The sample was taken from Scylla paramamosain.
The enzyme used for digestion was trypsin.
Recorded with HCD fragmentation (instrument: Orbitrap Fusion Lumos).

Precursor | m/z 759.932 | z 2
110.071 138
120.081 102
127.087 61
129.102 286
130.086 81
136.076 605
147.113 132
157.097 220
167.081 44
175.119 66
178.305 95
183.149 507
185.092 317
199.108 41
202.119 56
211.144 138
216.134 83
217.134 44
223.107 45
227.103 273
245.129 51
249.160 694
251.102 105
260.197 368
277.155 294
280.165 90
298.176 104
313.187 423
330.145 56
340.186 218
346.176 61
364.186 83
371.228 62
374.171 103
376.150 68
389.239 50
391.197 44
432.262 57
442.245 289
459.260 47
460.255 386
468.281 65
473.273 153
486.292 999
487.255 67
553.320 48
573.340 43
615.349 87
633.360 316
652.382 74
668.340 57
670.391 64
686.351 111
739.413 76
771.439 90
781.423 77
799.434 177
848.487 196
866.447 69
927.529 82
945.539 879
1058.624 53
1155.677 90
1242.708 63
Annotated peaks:
| m/z | ion |
|---|---|
| 120.081 | F immonium |
| 129.102 | y1-H2O+ |
| 130.086 | y1-NH3+ |
| 136.076 | Y immonium |
| 147.113 | y1+ |
| 157.097 | int(SP-CO) |
| 167.081 | int(SP-H2O) |
| 183.149 | int(PI-CO) |
| 185.092 | int(SP) |
| 199.108 | int(PE-CO) |
| 211.144 | int(PI) |
| 216.134 | int(SK) |
| 217.134 | int(FP-CO) |
| 223.107 | int(YS-CO) |
| 227.103 | int(PE) |
| 245.129 | int(FP) |
| 249.160 | a2+ |
| 251.102 | int(YS) |
| 260.197 | y2+ |
| 277.155 | b2+ |
| 280.165 | int(SPI-H2O) |
| 298.176 | int(SPI) |
| 313.187 | int(PSK) |
| 340.186 | int(PEL) |
| 346.176 | b3-H2O+ |
| 364.186 | b3+ |
| 371.228 | y3-H2O+ |
| 374.171 | int(FPE) |
| 389.239 | y3+ |
| 460.255 | int(PSKF) |
| 468.281 | y4-H2O+ |
| 473.273 | y8++ |
| 486.292 | y4+ |
| 487.255 | int(FPEL) |
| 615.349 | y5-H2O+ |
| 633.360 | y5+ |
| 670.391 | int(PIPSKF) |
| 686.351 | int(PSKFPE) |
| 848.487 | y7+ |
| 927.529 | y8-H2O+ |
| 945.539 | y8+ |
| 1058.624 | y9+ |
| 1155.677 | y10+ |
| 1242.708 | y11+ |
Candidates:
#1 IYSPIPSKFPELK 0.99
Modified residues: none
Matched intensity: 85%
Backbone bonds with an ion: 10 of 12
Protein: Tyrosinase copper-binding domain-containing protein (O3P69_004987, A0AAW0UCQ1)
Residues: 35-47
Taxon: Scylla paramamosain
Measured neutral mass: 1517.849 Da